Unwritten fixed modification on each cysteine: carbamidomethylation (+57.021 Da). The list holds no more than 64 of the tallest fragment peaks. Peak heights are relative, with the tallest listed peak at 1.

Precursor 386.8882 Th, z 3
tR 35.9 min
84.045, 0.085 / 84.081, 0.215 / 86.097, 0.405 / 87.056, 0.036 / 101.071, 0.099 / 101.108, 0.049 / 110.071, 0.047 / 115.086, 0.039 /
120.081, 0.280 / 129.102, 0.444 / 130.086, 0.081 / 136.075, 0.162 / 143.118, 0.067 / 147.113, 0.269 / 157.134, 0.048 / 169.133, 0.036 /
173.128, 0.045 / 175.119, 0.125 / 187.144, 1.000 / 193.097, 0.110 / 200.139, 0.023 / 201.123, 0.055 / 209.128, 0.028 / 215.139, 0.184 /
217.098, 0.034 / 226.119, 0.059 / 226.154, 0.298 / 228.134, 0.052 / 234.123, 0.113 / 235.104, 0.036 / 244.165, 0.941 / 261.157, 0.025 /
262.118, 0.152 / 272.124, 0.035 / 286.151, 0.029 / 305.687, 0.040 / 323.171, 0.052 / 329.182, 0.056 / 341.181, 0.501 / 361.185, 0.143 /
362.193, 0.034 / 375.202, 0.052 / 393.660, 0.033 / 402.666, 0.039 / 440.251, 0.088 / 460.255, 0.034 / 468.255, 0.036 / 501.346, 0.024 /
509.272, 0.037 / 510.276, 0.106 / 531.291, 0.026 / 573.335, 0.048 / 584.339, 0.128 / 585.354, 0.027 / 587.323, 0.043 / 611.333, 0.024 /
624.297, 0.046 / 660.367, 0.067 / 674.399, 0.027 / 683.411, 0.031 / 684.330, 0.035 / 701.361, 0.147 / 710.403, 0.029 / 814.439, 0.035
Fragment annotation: {"y1 +K": 147.11, "y2 +P": 244.17, "y5 +PKD": 584.34, "y6 +V": 683.41, "b2 +TL": 215.14, "b3 +N": 329.18, "y1-H2O": 129.10, "y1-NH3": 130.09, "y2-H2O": 226.15, "y3-H2O": 341.18, "a2": 187.14, "int. LN-CO": 200.14, "int. LN": 228.13, "int. NF-CO": 234.12, "int. NF": 262.12, "int. NFV": 361.19, "int. LNF": 375.20, "int. VPKD": 440.25, "immonium K-NH3": 84.08, "immonium L/I": 86.10, "immonium N": 87.06, "immonium K": 101.11, "immonium F": 120.08}
Likeliest peptide: TLNFVPKDPK [99%]
Modifications: none
Elemental formula: C54H87N13O15
Calculated mass: 1157.6445 Da
Share of listed intensity explained: 72%
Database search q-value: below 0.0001
Organism: Nasonia vitripennis
Residues whose order the peaks leave open: T1-L2, P6-D8

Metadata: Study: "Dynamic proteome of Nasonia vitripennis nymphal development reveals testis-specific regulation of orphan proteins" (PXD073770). Source species: Nasonia vitripennis. Enzyme used for proteolysis: trypsin. The measurements were made on Q Exactive HF.